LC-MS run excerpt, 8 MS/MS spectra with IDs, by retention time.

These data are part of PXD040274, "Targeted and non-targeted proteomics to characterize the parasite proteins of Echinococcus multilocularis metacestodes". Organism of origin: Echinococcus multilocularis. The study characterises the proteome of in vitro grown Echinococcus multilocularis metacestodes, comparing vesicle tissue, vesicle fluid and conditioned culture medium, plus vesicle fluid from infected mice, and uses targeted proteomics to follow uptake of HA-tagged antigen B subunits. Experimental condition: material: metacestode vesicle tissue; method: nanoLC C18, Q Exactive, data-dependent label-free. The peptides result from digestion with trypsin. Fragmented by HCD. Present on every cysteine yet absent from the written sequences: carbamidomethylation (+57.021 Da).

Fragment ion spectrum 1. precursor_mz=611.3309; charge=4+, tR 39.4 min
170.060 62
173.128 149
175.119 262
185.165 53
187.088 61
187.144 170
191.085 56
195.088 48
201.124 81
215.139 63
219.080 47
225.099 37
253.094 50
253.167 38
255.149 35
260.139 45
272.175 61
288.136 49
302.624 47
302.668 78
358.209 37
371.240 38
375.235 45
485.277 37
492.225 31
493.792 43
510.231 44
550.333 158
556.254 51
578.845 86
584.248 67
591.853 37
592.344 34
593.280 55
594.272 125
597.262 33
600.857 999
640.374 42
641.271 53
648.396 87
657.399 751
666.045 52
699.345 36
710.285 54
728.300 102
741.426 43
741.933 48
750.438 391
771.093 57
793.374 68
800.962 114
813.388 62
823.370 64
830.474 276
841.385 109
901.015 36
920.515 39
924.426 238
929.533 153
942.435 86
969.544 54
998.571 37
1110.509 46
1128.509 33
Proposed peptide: MSLDHGSLTWLTIRPTGTVSLR with an M+1 precursor [near certain, 99%]
Marked peaks:
| m/z | ion |
|---|---|
| 175.119 | y1 |
| 375.235 | y3 |
| 830.474 | y8 |
| 493.792 | y9^2 |
| 550.333 | y10^2 |
| 600.857 | y11^2 |
| 657.399 | y12^2 |
| 750.438 | y13^2 |
| 800.962 | y14^2 |
| 901.015 | y16^2 |
| 929.533 | y17^2 |
| 219.080 | b2 |
| 584.248 | b5 |
| 641.271 | b6 |
| 728.300 | b7 |
| 841.385 | b8 |
| 942.435 | b9 |
| 1128.509 | b10 |
| 358.209 | y3-NH3 |
| 969.544 | y9-NH3 |
| 485.277 | y9-NH3^2 |
| 591.853 | y11-H2O^2 |
| 592.344 | y11-NH3^2 |
| 648.396 | y12-H2O^2 |
| 741.426 | y13-H2O^2 |
| 823.370 | b8-H2O |
| 924.426 | b9-H2O |
| 1110.509 | b10-H2O |
| 191.085 | a2 |
| 556.254 | a5 |
| 813.388 | a8 |
| 173.128 | int(SL-CO) |
| 187.144 | int(LT-CO) |
| 195.088 | int(HG) |
| 201.124 | int(SL) |
| 215.139 | int(LT) |
| 225.099 | int(DH-CO) |
| 253.094 | int(DH) |
| 260.139 | int(TW-CO) |
| 288.136 | int(TW) |
| 371.240 | int(TIR) |
| 741.933 | y13-H2O^2 13C |

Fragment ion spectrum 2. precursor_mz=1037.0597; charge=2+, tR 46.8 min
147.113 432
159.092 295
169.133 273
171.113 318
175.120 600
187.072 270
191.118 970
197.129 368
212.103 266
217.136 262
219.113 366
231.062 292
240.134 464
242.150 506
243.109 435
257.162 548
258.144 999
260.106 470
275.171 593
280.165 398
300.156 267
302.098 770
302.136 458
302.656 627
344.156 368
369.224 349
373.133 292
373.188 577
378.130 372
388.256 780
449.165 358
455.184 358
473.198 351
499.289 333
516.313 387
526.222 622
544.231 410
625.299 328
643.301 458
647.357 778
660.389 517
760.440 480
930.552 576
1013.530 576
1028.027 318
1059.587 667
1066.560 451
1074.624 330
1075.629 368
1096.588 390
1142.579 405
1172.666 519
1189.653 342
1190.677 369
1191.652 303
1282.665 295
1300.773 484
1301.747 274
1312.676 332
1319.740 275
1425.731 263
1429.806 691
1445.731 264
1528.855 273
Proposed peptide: GGQTEAVEKIEGIIMQLQK with an M+1 precursor [near certain, 99%]
Marked peaks:
| m/z | ion |
|---|---|
| 147.113 | y1 |
| 275.171 | y2 |
| 388.256 | y3 |
| 516.313 | y4 |
| 647.357 | y5 |
| 760.440 | y6 |
| 930.552 | y8 |
| 1059.587 | y9 |
| 1172.666 | y10 |
| 1300.773 | y11 |
| 1429.806 | y12 |
| 1528.855 | y13 |
| 243.109 | b3 |
| 344.156 | b4 |
| 473.198 | b5 |
| 544.231 | b6 |
| 643.301 | b7 |
| 1013.530 | b10 |
| 1142.579 | b11 |
| 1312.676 | b13 |
| 257.162 | y2-H2O |
| 258.144 | y2-NH3 |
| 499.289 | y4-NH3 |
| 455.184 | b5-H2O |
| 526.222 | b6-H2O |
| 625.299 | b7-H2O |
| 1028.027 | prec-NH3^2 |
| 171.113 | int(AV) |
| 187.072 | int(EG) |
| 242.150 | int(QL) |
| 260.106 | int(MQ) |
| 300.156 | int(EAV) |
| 302.136 | int(TEA) |
| 373.188 | int(IMQ) |

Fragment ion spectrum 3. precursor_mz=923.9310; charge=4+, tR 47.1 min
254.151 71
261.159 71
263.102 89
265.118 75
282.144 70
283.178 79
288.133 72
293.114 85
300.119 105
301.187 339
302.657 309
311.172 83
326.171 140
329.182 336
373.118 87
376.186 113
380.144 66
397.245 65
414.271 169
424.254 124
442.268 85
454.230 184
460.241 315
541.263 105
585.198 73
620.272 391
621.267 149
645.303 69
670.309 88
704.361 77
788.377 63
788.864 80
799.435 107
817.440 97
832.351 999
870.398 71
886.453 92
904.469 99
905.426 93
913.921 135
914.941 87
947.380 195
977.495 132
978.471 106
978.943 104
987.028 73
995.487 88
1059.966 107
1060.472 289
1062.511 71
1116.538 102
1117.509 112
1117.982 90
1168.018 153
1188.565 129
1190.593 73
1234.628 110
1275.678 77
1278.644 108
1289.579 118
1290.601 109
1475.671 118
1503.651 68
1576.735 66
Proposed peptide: GTGLIFDLSPDLQTDYESYTWTKLDPDCPDTK with an M+1 precursor [near certain, 98%]
Marked peaks:
| m/z | ion |
|---|---|
| 460.241 | y4 |
| 620.272 | y5 |
| 832.351 | y7 |
| 947.380 | y8 |
| 1060.472 | y9 |
| 1188.565 | y10 |
| 1289.579 | y11 |
| 645.303 | y11^2 |
| 1475.671 | y12 |
| 1576.735 | y13 |
| 788.864 | y13^2 |
| 870.398 | y14^2 |
| 913.921 | y15^2 |
| 1059.966 | y17^2 |
| 1168.018 | y19^2 |
| 329.182 | b4 |
| 442.268 | b5 |
| 704.361 | b7 |
| 817.440 | b8 |
| 904.469 | b9 |
| 1116.538 | b11 |
| 311.172 | b4-H2O |
| 424.254 | b5-H2O |
| 799.435 | b8-H2O |
| 886.453 | b9-H2O |
| 301.187 | a4 |
| 414.271 | a5 |
| 261.159 | int(IF) |
| 263.102 | int(FD) |
| 265.118 | int(YT) |
| 288.133 | int(TW) |
| 293.114 | int(YE) |
| 300.119 | int(SPD) |
| 326.171 | int(PDL) |
| 373.118 | int(PDC) |
| 376.186 | int(IFD) |
| 380.144 | int(TDY) |
| 454.230 | int(PDLQ) |
| 585.198 | int(PDCPD) |
| 670.309 | int(PDLQTD) |

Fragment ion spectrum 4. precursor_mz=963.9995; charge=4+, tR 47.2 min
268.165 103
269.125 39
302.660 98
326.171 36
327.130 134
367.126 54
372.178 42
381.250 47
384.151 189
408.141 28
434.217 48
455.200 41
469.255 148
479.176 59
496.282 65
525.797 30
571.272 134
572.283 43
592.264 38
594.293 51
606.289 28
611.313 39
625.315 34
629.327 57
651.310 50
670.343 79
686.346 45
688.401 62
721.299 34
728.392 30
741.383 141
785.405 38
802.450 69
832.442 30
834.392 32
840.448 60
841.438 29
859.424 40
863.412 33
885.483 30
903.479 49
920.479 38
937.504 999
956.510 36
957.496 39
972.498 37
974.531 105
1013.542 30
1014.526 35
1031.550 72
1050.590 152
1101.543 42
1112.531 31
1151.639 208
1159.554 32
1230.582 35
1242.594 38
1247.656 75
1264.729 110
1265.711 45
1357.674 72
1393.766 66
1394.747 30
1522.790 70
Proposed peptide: FVVKDVNTAGPNDPGIIDEYALEELTLPVAVHMQR with an M+2 precursor [near certain, 99%]
Marked peaks:
| m/z | ion |
|---|---|
| 434.217 | y3 |
| 571.272 | y4 |
| 670.343 | y5 |
| 741.383 | y6 |
| 840.448 | y7 |
| 937.504 | y8 |
| 469.255 | y8^2 |
| 1050.590 | y9 |
| 525.797 | y9^2 |
| 1151.639 | y10 |
| 1264.729 | y11 |
| 1393.766 | y12 |
| 1522.790 | y13 |
| 1247.656 | y22^2 |
| 688.401 | b6 |
| 802.450 | b7 |
| 903.479 | b8 |
| 974.531 | b9 |
| 1031.550 | b10 |
| 1357.674 | b13 |
| 920.479 | y8-NH3 |
| 885.483 | b8-H2O |
| 956.510 | b9-H2O |
| 957.496 | b9-NH3 |
| 1013.542 | b10-H2O |
| 1014.526 | b10-NH3 |
| 268.165 | int(PGI) |
| 269.125 | int(GPN) |
| 327.130 | int(PND) |
| 372.178 | int(LEE) |
| 381.250 | int(PGII) |
| 384.151 | int(GPND) |
| 408.141 | int(DEY) |
| 479.176 | int(DEYA) |
| 625.315 | int(PGIIDE) |

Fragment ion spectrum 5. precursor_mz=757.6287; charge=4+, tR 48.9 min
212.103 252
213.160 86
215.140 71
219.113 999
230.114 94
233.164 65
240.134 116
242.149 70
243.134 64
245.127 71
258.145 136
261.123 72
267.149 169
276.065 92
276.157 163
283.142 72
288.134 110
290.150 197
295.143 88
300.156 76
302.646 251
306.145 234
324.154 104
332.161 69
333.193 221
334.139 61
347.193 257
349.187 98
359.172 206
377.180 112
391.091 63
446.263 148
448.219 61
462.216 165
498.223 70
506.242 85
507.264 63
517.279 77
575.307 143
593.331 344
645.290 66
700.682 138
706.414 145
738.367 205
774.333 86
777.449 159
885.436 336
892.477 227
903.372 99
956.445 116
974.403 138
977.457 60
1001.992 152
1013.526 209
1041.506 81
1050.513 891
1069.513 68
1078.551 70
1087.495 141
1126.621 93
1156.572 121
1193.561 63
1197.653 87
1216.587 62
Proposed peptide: AFASAFFGKPPESSFEEALKFYLDAEK with an M+1 precursor [near certain, 99%]
Marked peaks:
| m/z | ion |
|---|---|
| 276.157 | y2 |
| 347.193 | y3 |
| 462.216 | y4 |
| 575.307 | y5 |
| 738.367 | y6 |
| 885.436 | y7 |
| 1013.526 | y8 |
| 507.264 | y8^2 |
| 1126.621 | y9 |
| 1197.653 | y10 |
| 1001.992 | y17^2 |
| 1050.513 | y18^2 |
| 700.682 | y18^3 |
| 1216.587 | y21^2 |
| 219.113 | b2 |
| 290.150 | b3 |
| 377.180 | b4 |
| 448.219 | b5 |
| 258.145 | y2-H2O |
| 1041.506 | y18-H2O^2 |
| 359.172 | b4-H2O |
| 349.187 | a4 |
| 212.103 | int(ASA-H2O) |
| 230.114 | int(ASA) |
| 267.149 | int(FF-CO) |
| 288.134 | int(FAS-H2O) |
| 295.143 | int(FF) |
| 300.156 | int(LDA) |
| 306.145 | int(FAS) |
| 324.154 | int(PPE) |
| 333.193 | int(FGK) |
| 498.223 | int(PPESS) |
| 645.290 | int(PPESSF) |

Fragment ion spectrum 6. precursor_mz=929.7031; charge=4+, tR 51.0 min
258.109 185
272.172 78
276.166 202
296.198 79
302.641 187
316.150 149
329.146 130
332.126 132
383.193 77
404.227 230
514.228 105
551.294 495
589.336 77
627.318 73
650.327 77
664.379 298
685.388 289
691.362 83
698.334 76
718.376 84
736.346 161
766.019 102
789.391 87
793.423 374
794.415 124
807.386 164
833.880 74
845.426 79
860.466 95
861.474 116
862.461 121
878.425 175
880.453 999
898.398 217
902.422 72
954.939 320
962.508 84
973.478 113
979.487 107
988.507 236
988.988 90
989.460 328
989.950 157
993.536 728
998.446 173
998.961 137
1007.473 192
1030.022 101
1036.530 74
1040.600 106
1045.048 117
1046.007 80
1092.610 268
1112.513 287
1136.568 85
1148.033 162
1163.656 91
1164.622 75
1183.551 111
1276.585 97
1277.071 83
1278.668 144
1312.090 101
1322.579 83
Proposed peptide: KDSYELAAEGEEKESELSLDAAADAVLSELFQTR with an M+1 precursor [near certain, 99%]
Marked peaks:
| m/z | ion |
|---|---|
| 276.166 | y2 |
| 404.227 | y3 |
| 551.294 | y4 |
| 664.379 | y5 |
| 793.423 | y6 |
| 880.453 | y7 |
| 993.536 | y8 |
| 1092.610 | y9 |
| 1163.656 | y10 |
| 1278.668 | y11 |
| 736.346 | b6 |
| 807.386 | b7 |
| 878.425 | b8 |
| 1007.473 | b9 |
| 1322.579 | b12 |
| 833.880 | b15^2 |
| 898.398 | b16^2 |
| 954.939 | b17^2 |
| 998.446 | b18^2 |
| 1112.513 | b20^2 |
| 1148.033 | b21^2 |
| 1183.551 | b22^2 |
| 1276.585 | b24^2 |
| 1312.090 | b25^2 |
| 789.391 | b7-H2O |
| 989.460 | b9-H2O |
| 989.950 | b18-NH3^2 |
| 1046.007 | b19-H2O^2 |
| 258.109 | int(AEG) |
| 316.150 | int(SLD) |
| 329.146 | int(AAEG) |

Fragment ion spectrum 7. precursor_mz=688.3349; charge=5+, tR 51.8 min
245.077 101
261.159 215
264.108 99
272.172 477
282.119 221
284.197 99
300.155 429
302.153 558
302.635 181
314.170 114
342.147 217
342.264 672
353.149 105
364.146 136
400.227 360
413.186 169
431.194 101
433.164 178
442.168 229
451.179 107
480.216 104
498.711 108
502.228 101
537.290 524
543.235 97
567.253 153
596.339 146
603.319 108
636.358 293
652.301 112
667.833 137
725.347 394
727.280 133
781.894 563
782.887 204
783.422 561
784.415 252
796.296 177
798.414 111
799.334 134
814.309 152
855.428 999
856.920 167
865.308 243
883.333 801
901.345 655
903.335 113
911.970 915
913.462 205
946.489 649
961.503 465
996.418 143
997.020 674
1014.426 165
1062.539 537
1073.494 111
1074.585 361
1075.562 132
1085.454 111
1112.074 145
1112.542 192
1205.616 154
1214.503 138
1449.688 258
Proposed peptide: SGHPTSCSSIAEVMAVLFLDEMKYFVHQPR with an M+1 precursor [near certain, 99%]
Marked peaks:
| m/z | ion |
|---|---|
| 272.172 | y2 |
| 400.227 | y3 |
| 537.290 | y4 |
| 636.358 | y5 |
| 783.422 | y6 |
| 946.489 | y7 |
| 1074.585 | y8 |
| 1205.616 | y9 |
| 603.319 | y9^2 |
| 667.833 | y10^2 |
| 1449.688 | y11 |
| 725.347 | y11^2 |
| 781.894 | y12^2 |
| 855.428 | y13^2 |
| 911.970 | y14^2 |
| 961.503 | y15^2 |
| 997.020 | y16^2 |
| 1062.539 | y17^2 |
| 1112.074 | y18^2 |
| 282.119 | b3 |
| 480.216 | b5 |
| 567.253 | b6 |
| 727.280 | b7 |
| 364.146 | b7^2 |
| 814.309 | b8 |
| 901.345 | b9 |
| 451.179 | b9^2 |
| 1014.426 | b10 |
| 1085.454 | b11 |
| 543.235 | b11^2 |
| 1214.503 | b12 |
| 264.108 | b3-H2O |
| 796.296 | b8-H2O |
| 883.333 | b9-H2O |
| 442.168 | b9-H2O^2 |
| 996.418 | b10-H2O |
| 498.711 | b10-H2O^2 |
| 245.077 | int(DE) |
| 261.159 | int(LF) |
| 284.197 | int(AVL) |
| 300.155 | int(AEV) |
| 302.153 | int(VMA) |
| 314.170 | int(IAE) |
| 431.194 | int(AEVM) |

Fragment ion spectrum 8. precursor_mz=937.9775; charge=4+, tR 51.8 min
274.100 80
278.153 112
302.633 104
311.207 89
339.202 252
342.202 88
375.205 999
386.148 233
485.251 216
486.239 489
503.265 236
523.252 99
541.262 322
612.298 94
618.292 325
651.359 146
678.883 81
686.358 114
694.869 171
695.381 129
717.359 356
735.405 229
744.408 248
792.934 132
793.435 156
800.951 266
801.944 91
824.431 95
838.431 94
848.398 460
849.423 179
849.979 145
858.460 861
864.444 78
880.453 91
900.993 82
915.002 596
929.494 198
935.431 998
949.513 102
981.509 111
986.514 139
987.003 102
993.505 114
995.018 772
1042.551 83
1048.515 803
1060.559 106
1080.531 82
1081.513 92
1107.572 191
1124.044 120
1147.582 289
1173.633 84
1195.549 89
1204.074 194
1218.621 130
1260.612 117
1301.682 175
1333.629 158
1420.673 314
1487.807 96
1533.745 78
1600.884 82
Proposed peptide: MPPQKLEHVLQSVLDICPQISDAVLSMVDQPMK with an M+2 precursor [very likely, 95%]; or MPPQKLEHVLQSVLDICPQ[Deamidated]ISDAVLSMVDQPMK with an M+1 precursor [long shot, 5%]
Either deamidation, or the instrument picked a heavier isotope.
Marked peaks for the leading candidate:
| m/z | ion |
|---|---|
| 278.153 | y2 |
| 375.205 | y3 |
| 503.265 | y4 |
| 618.292 | y5 |
| 717.359 | y6 |
| 848.398 | y7 |
| 935.431 | y8 |
| 1048.515 | y9 |
| 1147.582 | y10 |
| 1218.621 | y11 |
| 1420.673 | y13 |
| 1533.745 | y14 |
| 880.453 | y31^4 |
| 695.381 | b6 |
| 824.431 | b7 |
| 1060.559 | b9 |
| 1173.633 | b10 |
| 651.359 | b11^2 |
| 694.869 | b12^2 |
| 1487.807 | b13 |
| 744.408 | b13^2 |
| 1600.884 | b14 |
| 800.951 | b14^2 |
| 858.460 | b15^2 |
| 915.002 | b16^2 |
| 995.018 | b17^2 |
| 1107.572 | b19^2 |
| 485.251 | y4-H2O |
| 486.239 | y4-NH3 |
| 1042.551 | b9-H2O |
| 686.358 | b12-NH3^2 |
| 735.405 | b13-H2O^2 |
| 986.514 | b17-NH3^2 |
| 339.202 | int(PQI) |
| 342.202 | int(LDI) |
| 386.148 | int(CPQ) |
| 541.262 | int(PQISD) |
| 612.298 | int(PQISDA) |